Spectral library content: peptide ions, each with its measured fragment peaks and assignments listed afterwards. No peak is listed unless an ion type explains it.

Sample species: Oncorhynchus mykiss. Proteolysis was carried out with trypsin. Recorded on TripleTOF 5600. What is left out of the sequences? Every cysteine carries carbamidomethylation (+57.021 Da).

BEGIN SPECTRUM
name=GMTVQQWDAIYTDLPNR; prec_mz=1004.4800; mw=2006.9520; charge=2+
201.124 (7) = internal TV; 212.104 (6) = internal PN; 257.123 (7) = internal QQ; 272.109 (41) = b3-H2O; 290.116 (17) = b3
302.114 (13) = internal WD; 369.191 (36) = y3-NH3; 371.175 (25) = b4-H2O; 373.150 (11) = internal WDA; 386.213 (52) = y3
482.279 (7) = y4-NH3; 499.231 (11) = b5-H2O; 499.298 (100) = y4; 645.312 (10) = b6; 715.367 (23) = y6
813.381 (8) = b7-H2O; 861.415 (6) = y7-NH3; 878.439 (70) = y7; 991.529 (26) = y8; 1017.441 (6) = b9
1062.560 (65) = y9; 1177.587 (63) = y10; 1346.643 (7) = y11-NH3; 1363.691 (55) = y11; 1491.714 (28) = y12
END SPECTRUM
How sure: 99%

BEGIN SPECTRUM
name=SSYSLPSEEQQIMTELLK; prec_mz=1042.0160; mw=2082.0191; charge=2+
260.199 (16) = y2; 320.125 (56) = b3-H2O; 338.139 (14) = b3; 344.129 (11) = internal MTE-H2O; 362.140 (12) = internal MTE
373.279 (14) = y3; 397.170 (11) = a4; 407.157 (100) = b4-H2O; 425.164 (31) = b4; 475.219 (40) = internal IMTE
502.325 (11) = y4; 520.236 (21) = b5-H2O; 538.256 (12) = b5; 571.238 (26) = internal PSEEQ; 699.291 (50) = internal PSEEQQ
734.416 (60) = y6; 773.395 (19) = y13++; 847.486 (34) = y7; 958.527 (13) = y8-NH3; 975.536 (17) = y8
1103.598 (10) = y9; 1232.653 (16) = y10; 1361.719 (22) = y11
END SPECTRUM
How sure: 99%

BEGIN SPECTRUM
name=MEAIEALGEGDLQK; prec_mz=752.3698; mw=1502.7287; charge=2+
201.089 (13) = internal EA; 233.097 (31) = a2; 243.078 (9) = b2-H2O; 257.162 (13) = y2-H2O; 261.091 (74) = b2
275.167 (15) = y2; 286.139 (9) = internal GDL; 314.113 (9) = b3-H2O; 314.172 (23) = internal EAI; 332.127 (100) = b3
385.210 (11) = internal AIEA; 388.257 (17) = y3; 414.197 (13) = internal GDLQ; 445.215 (11) = b4; 503.274 (9) = y4
560.307 (31) = y5; 645.289 (18) = b6; 689.356 (21) = y6; 746.359 (92) = y7; 859.453 (73) = y8
913.447 (6) = y9-NH3; 930.483 (70) = y9; 1041.522 (29) = y10-H2O; 1059.531 (100) = y10; 1154.594 (8) = y11-H2O
1172.613 (34) = y11; 1243.658 (61) = y12
END SPECTRUM
How sure: 99%

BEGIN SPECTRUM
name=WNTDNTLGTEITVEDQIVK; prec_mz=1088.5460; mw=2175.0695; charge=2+
246.180 (16) = y2; 301.130 (26) = b2; 470.303 (16) = y4-NH3; 500.182 (21) = b4-NH3; 602.357 (37) = y5
731.387 (59) = y6; 827.365 (31) = b7-H2O; 931.520 (37) = y8; 1044.613 (21) = y9; 1132.491 (10) = b10
1173.650 (26) = y10; 1274.700 (10) = y11; 1313.708 (16) = y12-H2O; 1314.677 (27) = y12-NH3; 1331.684 (100) = y12
1444.791 (21) = y13
END SPECTRUM
How sure: 99%